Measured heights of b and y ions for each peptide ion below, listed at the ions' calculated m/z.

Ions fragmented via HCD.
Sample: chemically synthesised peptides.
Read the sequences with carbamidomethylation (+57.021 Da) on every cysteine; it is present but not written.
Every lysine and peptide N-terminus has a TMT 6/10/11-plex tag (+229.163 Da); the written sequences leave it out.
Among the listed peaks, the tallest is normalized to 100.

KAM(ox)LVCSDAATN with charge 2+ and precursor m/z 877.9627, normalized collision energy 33
133.061	21	y1+
234.108	38	y2+
305.146	4	y3+
376.183	1	y4+
578.242	1	y6+
587.428	15	b1+
589.346	17	b6++
632.862	9	b7++
690.375	100	b8++
725.894	74	b9++
738.272	1	y7+
761.412	51	b10++
805.501	4	b3+
811.936	17	b11++
918.585	6	b4+
1017.653	12	b5+
1177.684	2	b6+
1264.716	1	b7+
1379.743	3	b8+
1450.780	2	b9+
1521.817	2	b10+

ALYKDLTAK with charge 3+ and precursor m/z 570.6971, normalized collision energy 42
301.207	100	b1+
376.276	59	y1+
414.291	60	b2+
447.313	44	y2+
467.810	7	b4++
525.323	69	b5++
548.361	39	y3+
567.368	9	y6++
577.355	19	b3+
581.865	7	b6++
632.389	9	b7++
648.900	7	y7++
661.445	41	y4+
667.908	4	b8++
705.442	11	y8++
776.472	34	y5+
1049.640	5	b5+
1263.771	2	b7+

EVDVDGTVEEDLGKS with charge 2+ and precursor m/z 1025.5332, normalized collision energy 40
359.213	70	b1+
458.281	21	b2+
463.308	12	y2+
520.329	26	y3+
573.308	100	b3+
633.413	33	y4+
672.377	12	b4+
748.440	10	y5+
787.404	45	b5+
844.425	8	b6+
877.483	8	y6+
945.473	11	b7+
1006.525	7	y7+
1044.541	4	b8+
1105.594	4	y8+
1173.584	4	b9+
1263.663	5	y10+
1302.626	3	b10+
1378.690	1	y11+
1417.653	5	b11+
1477.758	1	y12+

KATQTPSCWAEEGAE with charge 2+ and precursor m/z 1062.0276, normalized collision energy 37
148.060	23	y1+
219.098	11	y2+
276.119	4	y3+
405.162	4	y4+
586.856	47	b7++
587.428	48	b1+
605.241	2	y6+
658.465	22	b2+
666.871	100	b8++
759.513	25	b3+
759.911	40	b9++
795.429	39	b10++
859.950	28	b11++
887.571	65	b4+
924.472	9	b12++
952.982	4	b13++
988.619	65	b5+
1172.704	13	b7+
1332.735	13	b8+
1518.814	2	b9+
1589.851	2	b10+

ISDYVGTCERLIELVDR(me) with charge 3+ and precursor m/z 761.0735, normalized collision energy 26
189.135	100	y1+
304.162	6	y2+
343.254	18	b1+
430.286	4	b2+
514.317	18	y8++
516.314	20	y4+
545.313	45	b3+
645.357	9	y5+
705.848	9	b10++
708.377	9	b4+
709.377	6	y11++
758.441	7	y6+
762.390	36	b11++
807.445	9	b5+
818.932	5	b12++
868.954	53	y14++
871.525	8	y7+
883.453	23	b13++
926.467	5	y15++
939.995	8	b14++
969.983	22	y16++
989.529	7	b15++
1047.043	81	b16++

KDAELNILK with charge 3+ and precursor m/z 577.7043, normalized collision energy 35
294.218	3	b1++
351.731	56	b2++
376.276	32	y1+
387.250	11	b3++
451.771	60	b4++
489.360	51	y2+
508.313	28	b5++
565.335	100	b6++
587.428	2	b1+
602.444	15	y3+
621.877	30	b7++
678.419	7	b8++
702.455	3	b2+
716.487	18	y4+
773.492	2	b3+
829.571	8	y5+
902.535	5	b4+
1015.619	1	b5+
1029.651	6	y7+
1129.662	4	b6+
1144.677	1	y8+
1242.746	1	b7+

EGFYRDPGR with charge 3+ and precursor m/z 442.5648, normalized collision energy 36
165.100	2	y3++
175.119	23	y1+
232.140	3	y2+
329.193	100	y3+
359.213	5	b1+
416.234	16	b2+
441.737	10	b5++
444.220	3	y4+
484.241	3	y8++
499.251	50	b6++
547.777	1	b7++
563.303	26	b3+
576.288	5	b8++
726.366	6	b4+

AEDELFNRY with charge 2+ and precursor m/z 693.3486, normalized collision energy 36
182.081	3	y1+
301.207	17	b1+
338.182	5	y2+
430.250	15	b2+
452.225	8	y3+
545.277	83	b3+
599.294	8	y4+
602.812	14	b8++
674.319	100	b4+
712.378	26	y5+
787.404	83	b5+
841.420	58	y6+
934.472	29	b6+
956.447	17	y7+
1048.515	22	b7+
1085.490	13	y8+